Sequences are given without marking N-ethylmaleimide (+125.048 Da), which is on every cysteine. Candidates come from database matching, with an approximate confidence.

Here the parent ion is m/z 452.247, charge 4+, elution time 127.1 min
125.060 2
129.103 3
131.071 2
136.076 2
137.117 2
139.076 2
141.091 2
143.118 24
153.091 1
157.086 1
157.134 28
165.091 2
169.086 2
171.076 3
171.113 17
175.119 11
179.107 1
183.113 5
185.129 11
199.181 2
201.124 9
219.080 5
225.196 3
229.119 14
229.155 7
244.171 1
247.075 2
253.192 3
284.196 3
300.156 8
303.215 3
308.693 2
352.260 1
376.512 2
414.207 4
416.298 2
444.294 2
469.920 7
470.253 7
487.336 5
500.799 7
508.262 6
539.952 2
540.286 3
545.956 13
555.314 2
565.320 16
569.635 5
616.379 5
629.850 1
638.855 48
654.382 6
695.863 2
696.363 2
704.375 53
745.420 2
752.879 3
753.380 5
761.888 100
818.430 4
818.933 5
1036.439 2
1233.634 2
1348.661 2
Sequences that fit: {"VALDMFERVEEAIKR": "99%"}
Chemical formula: C79H132N22O24S; Intensity explained: 86%; Bond coverage: 13 of 14; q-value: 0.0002; Protein: Small ribosomal subunit protein mS39 (Ptcd3, A1Z9A8); Observed mass: 1804.959 Da
Ions assigned: 175.119 (y1); 303.215 (y2); 416.298 (y3); 487.336 (y4); 244.171 (y4++); 616.379 (y5); 308.693 (y5++); 745.420 (y6); 500.799 (y8++); 565.320 (y9++); 638.855 (y10++); 704.375 (y11++); 469.920 (y11+++); 761.888 (y12++); 508.262 (y12+++); 818.430 (y13++); 545.956 (y13+++); 569.635 (y14+++); 171.113 (b2); 284.196 (b3); 629.850 (y10-H2O++); 695.863 (y11-NH3++); 752.879 (y12-H2O++); 753.380 (y12-NH3++); 143.118 (a2); 157.134 (int(AL-CO)); 185.129 (int(AL)); 201.124 (int(LD-CO)); 219.080 (int(DM-CO)); 229.119 (int(LD)); 247.075 (int(DM)); 300.156 (int(ALD)); 470.253 (y11+++ isotope); 696.363 (y11-NH3++ isotope); 818.933 (y13++ isotope)

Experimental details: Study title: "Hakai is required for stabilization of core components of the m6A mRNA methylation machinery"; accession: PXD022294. The sample was taken from Drosophila melanogaster. Sample conditions: strain: S2R+; material: cells; silac mix: Hakai knockdown (heavy) vs lacZ control knockdown (light), forward. Protein digestion was performed with trypsin. Instrument and fragmentation method: Q Exactive Plus, HCD.